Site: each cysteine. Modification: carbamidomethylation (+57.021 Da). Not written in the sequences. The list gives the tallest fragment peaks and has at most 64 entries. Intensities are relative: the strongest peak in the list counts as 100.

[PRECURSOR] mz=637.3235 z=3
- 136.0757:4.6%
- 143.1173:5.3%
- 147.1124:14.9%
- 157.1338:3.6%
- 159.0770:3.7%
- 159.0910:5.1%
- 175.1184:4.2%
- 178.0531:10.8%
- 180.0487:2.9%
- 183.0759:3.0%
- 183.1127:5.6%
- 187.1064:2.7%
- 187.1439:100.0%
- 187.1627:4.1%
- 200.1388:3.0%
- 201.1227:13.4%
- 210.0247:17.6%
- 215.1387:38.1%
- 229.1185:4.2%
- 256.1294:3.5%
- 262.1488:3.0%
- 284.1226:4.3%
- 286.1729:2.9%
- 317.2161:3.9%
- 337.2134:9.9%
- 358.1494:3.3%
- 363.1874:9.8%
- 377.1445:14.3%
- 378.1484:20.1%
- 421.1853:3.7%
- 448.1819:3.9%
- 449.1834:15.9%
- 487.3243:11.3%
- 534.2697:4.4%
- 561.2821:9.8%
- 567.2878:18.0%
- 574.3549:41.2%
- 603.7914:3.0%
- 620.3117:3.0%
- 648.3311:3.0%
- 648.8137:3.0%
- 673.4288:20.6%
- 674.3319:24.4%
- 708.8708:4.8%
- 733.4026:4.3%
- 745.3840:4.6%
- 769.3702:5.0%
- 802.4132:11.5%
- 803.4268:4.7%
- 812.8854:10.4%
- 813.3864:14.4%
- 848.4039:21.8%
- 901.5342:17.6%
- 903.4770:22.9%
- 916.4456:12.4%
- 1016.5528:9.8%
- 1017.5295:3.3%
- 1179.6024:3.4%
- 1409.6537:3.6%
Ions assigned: y1 +K 147.1124 | y3 +TD 363.1874 | y6 +PVD 674.3319 | y8 +TK 903.4770 | y9 +I 1016.5528 | y10 +Y 1179.6024 | y12 +DD 1409.6537 | y14++ +GA 769.3702 | y15++ +S 812.8854 | y16++ +A 848.4039 | b2 +TL 215.1387 | b3 +A 286.1729 | a2 187.1439 | int AS 159.0770 | Imm-Y 136.0757 | y15++ M+1 813.3864
Candidates, best first:
1. TLASGADDYITKPVDTDK - high
Modifications: none
Molecular formula: C82H132N20O32
Mass error: +8.9 ppm
Bonds covered: 10 of 17
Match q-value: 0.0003
Organism: Amycolatopsis mediterranei
Measured neutral mass: 1908.949 Da

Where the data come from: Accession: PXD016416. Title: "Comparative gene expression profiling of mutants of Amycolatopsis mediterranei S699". Material from Amycolatopsis mediterranei S699 was analysed. Sample conditions: material: cells. The sample was digested using trypsin. Instrument of acquisition: Q Exactive.